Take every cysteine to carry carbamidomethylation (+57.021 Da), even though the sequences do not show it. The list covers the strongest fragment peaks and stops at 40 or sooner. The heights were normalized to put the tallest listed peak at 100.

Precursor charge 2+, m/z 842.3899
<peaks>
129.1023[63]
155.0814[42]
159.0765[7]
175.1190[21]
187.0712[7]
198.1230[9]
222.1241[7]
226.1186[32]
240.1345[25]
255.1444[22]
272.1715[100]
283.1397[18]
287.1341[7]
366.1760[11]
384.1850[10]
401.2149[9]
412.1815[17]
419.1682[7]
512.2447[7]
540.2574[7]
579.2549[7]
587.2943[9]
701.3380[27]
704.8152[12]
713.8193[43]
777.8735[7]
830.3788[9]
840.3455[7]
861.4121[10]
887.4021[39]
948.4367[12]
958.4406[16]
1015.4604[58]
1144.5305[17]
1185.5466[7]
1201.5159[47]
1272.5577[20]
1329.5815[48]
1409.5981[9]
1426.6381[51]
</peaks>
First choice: EKPGAGEGAGENWEPR
Chance of being right: 99%
Chemical formula: C71H106N22O26
Marked peaks:
<peaks>
129.1023[63] n/a
155.0814[42] internal-PG
159.0765[7] internal-GE-CO
175.1190[21] y1
187.0712[7] internal-GE
198.1230[9] n/a
222.1241[7] n/a
226.1186[32] internal-PGA
240.1345[25] b2-H2O
255.1444[22] y2-NH3
272.1715[100] y2
283.1397[18] internal-PGAG
287.1341[7] n/a
366.1760[11] n/a
384.1850[10] y3-NH3
401.2149[9] y3
412.1815[17] internal-PGAGE
419.1682[7] n/a
512.2447[7] n/a
540.2574[7] n/a
579.2549[7] n/a
587.2943[9] y4
701.3380[27] y5
704.8152[12] y14-H2O 2+
713.8193[43] y14 2+
777.8735[7] y15 2+
830.3788[9] y6
840.3455[7] n/a
861.4121[10] n/a
887.4021[39] y7
948.4367[12] n/a
958.4406[16] y8
1015.4604[58] y9
1144.5305[17] n/a
1185.5466[7] n/a
1201.5159[47] y11
1272.5577[20] y12
1329.5815[48] y13
1409.5981[9] y14-NH3
1426.6381[51] y14
</peaks>

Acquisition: Recorded for this sample: run type: standard. How were the ions fragmented? By HCD. Source: synthetic peptides.